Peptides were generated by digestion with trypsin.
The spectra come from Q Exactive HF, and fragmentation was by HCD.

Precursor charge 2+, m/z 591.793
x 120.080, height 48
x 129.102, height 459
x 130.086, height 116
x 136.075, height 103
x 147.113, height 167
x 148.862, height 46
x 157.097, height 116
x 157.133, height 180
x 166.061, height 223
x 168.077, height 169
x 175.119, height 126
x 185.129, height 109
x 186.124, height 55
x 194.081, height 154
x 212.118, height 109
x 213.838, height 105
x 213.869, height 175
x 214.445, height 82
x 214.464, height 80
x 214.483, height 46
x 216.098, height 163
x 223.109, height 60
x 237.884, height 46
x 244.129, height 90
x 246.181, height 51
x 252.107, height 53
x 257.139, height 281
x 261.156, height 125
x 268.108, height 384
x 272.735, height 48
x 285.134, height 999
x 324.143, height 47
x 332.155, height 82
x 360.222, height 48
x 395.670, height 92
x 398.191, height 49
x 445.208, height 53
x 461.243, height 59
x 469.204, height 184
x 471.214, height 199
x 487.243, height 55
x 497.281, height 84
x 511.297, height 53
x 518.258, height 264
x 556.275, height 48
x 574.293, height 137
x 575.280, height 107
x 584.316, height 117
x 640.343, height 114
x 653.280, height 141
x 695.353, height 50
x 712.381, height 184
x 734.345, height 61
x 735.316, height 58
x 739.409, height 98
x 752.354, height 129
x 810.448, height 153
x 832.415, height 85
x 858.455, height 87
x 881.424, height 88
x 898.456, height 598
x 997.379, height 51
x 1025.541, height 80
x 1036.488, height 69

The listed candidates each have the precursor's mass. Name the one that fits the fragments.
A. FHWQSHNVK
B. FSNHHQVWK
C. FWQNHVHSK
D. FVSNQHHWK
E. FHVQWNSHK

A
Ion matches (b and y): 12 for A, 3 for B, 3 for C, 3 for D and 5 for E.

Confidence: confident
Fragment annotation:
120.080  Imm-F
129.102  y1-H2O+
130.086  y1-NH3+
147.113  y1+
216.098  internal QS
246.181  y2+
252.107  internal HN
257.139  a2+
285.134  b2+
324.143  internal HW
360.222  y3+
469.204  b7++
471.214  b3+
497.281  y4+
518.258  y8++
584.316  y5+
695.353  y6-NH3+
712.381  y6+
881.424  y7-NH3+
898.456  y7+
1036.488  b8+
Another precursor seems to contribute: GVSQAVEHINK (2+, m/z 591.32): b2+ 157.097, b3+ 244.129, y2+ 261.156, y4+ 511.297, y5+ 640.343, y6+ 739.409, y7+ 810.448, y9+ 1025.541